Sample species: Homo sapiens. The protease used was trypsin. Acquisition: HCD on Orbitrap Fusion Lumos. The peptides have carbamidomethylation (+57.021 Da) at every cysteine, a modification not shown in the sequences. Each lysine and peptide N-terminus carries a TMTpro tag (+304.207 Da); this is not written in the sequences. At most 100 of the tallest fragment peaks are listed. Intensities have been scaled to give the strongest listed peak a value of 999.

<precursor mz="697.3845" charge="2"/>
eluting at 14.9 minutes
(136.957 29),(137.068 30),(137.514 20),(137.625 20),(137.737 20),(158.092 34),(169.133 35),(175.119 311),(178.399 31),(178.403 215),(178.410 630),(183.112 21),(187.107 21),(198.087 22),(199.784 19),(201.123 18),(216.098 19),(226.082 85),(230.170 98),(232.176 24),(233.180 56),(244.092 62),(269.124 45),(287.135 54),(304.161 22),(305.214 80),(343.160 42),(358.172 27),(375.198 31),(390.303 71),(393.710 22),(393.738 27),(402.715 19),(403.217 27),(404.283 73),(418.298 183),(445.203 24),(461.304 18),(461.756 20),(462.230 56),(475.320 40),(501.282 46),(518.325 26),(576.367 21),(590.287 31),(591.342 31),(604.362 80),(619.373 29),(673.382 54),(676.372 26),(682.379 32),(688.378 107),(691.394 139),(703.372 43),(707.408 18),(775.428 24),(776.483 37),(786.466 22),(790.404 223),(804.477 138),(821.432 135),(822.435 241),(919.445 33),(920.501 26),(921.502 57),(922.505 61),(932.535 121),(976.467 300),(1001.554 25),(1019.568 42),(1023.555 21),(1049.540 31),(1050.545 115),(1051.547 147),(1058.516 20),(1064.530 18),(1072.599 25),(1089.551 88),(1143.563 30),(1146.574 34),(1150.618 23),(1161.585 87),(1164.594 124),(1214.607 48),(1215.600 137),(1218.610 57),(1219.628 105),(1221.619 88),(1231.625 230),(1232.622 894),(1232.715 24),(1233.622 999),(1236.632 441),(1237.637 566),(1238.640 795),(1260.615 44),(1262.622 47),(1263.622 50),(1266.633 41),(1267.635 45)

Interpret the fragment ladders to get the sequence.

The neutral mass calculated from the precursor m/z 697.3845 and charge 2+ is 1392.754 Da.

The y series goes from the C-terminus, and its starting value is water plus a proton (19.018):
y1 175.119: +156.101 = R
y2 304.161: +129.042 = E
y3 375.198: +71.037 = A
y4 462.230: +87.032 = S
y5 590.287: +128.057 = Q
y6 703.372: +113.085 = L/I
y7 790.404: +87.032 = S
y8 919.445: +129.041 = E
y9 976.467: +57.022 = G
MH+ minus the last y ion: 417.29 = L/I with the terminal +304.21

From the N-terminus, the b series, with one proton (1.007) as its origin:
b1 418.298: +417.291 = L/I with the terminal +304.21
b2 475.320: +57.022 = G
b3 604.362: +129.042 = E
b4 691.394: +87.032 = S
b5 804.477: +113.083 = L/I
b6 932.535: +128.058 = Q
b7 1019.568: +87.033 = S
What is left from the last b ion to MH+ less water: 356.18 = a gap, left open

The assignment is LGESLQSAER, and calculation gives its mass as 1392.753 Da. Telling L from I takes more than these masses.

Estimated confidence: 99%
Ions assigned: 175.119 = y1, 304.161 = y2, 375.198 = y3, 462.230 = y4, 590.287 = y5, 703.372 = y6, 790.404 = y7, 919.445 = y8, 976.467 = y9, 418.298 = b1, 475.320 = b2, 604.362 = b3, 691.394 = b4, 804.477 = b5, 932.535 = b6, 1019.568 = b7, 158.092 = y1-NH3, 287.135 = y2-NH3, 358.172 = y3-NH3, 445.203 = y4-NH3, 673.382 = b4-H2O, 786.466 = b5-H2O, 1001.554 = b7-H2O, 1072.599 = b8-H2O, 390.303 = a1, 576.367 = a3, 776.483 = a5, 688.378 = precursor-H2O++, 305.214 = whole tag